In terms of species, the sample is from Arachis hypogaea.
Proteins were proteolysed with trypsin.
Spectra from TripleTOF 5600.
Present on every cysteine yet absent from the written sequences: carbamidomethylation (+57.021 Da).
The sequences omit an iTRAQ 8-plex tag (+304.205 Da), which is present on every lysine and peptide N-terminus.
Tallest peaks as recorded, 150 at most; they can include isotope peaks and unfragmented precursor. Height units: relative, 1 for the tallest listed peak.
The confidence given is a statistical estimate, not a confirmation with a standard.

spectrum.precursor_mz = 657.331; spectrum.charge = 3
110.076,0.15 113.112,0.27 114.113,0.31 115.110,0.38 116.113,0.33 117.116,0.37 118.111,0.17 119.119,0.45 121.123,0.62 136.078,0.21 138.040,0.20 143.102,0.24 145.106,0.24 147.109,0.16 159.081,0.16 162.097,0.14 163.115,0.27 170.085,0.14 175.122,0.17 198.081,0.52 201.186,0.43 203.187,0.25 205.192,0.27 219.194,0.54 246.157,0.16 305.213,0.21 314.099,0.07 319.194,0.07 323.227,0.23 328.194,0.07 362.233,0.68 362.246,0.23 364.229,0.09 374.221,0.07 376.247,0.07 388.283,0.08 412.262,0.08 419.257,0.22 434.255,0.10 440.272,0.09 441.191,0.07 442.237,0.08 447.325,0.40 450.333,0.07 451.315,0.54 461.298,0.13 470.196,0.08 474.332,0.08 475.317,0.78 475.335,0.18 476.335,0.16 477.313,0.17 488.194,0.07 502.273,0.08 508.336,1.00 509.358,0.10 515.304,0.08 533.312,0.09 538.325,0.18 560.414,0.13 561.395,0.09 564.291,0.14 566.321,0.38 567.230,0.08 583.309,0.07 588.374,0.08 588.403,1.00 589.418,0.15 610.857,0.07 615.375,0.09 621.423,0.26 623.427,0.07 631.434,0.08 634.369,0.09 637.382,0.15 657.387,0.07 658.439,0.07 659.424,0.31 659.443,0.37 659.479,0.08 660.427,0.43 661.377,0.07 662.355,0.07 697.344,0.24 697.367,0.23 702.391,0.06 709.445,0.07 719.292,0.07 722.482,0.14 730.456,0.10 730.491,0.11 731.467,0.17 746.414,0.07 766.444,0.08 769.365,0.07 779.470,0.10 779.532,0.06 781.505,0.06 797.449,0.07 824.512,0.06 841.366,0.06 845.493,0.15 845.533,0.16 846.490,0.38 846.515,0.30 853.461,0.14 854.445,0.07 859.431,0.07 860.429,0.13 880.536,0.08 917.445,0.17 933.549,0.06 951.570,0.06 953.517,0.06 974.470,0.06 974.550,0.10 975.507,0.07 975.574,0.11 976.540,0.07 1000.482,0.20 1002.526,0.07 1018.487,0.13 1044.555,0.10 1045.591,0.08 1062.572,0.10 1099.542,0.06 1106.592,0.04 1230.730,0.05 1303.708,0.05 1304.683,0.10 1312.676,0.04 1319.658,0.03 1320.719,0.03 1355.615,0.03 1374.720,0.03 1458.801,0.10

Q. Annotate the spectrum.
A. 113.112: reporter ion, 114.113: reporter ion, 115.110: reporter ion, 116.113: reporter ion, 117.116: reporter ion, 118.111: reporter ion, 119.119: reporter ion, 136.078: imm. Y, 246.157: y2-NH3^2, 305.213: cleaved tag, 319.194: y3^2, 362.233: b1, 419.257: b2, 451.315: y1, 508.336: y2, 538.325: a3, 566.321: b3, 637.382: y3, 697.367: b4, 853.461: y5, 860.429: b5, 917.445: b6, 1000.482: b7-H2O, 1018.487: b7, 1099.542: b8-H2O

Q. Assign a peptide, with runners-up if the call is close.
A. GGFMYGTVSEEGK
Certainty: very high

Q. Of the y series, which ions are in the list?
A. y1, y2, y3 and y5.